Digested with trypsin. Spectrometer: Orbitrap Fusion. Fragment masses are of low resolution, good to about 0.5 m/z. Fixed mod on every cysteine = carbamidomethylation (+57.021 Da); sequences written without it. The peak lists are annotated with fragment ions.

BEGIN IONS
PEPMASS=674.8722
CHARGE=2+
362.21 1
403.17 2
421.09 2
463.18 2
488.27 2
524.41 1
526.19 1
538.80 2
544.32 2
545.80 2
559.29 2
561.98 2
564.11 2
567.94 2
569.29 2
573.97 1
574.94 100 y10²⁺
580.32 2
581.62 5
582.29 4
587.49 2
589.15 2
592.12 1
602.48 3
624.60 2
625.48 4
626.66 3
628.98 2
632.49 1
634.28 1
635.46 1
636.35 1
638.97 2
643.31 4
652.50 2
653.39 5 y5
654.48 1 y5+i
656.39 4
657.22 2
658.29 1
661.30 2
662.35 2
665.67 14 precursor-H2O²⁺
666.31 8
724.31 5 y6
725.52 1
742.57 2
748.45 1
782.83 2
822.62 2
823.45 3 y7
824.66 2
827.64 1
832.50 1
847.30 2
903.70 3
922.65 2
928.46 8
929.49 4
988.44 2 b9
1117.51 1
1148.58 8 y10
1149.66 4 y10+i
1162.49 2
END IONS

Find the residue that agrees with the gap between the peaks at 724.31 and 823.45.
Observed 99.14, residue mass 99.07, matched to valine (V).

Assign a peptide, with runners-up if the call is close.
- VTPEVVAEYTLK (0.99)

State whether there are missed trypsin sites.
No, none.

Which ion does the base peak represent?
The ion at m/z 574.94 is y10²⁺, corresponding to the last 10 residues (PEVVAEYTLK), charge 2+.

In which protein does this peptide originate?
Fructose-bisphosphate aldolase (KP509_10G074300, A0A8T2U2Q9), residues 276 to 287.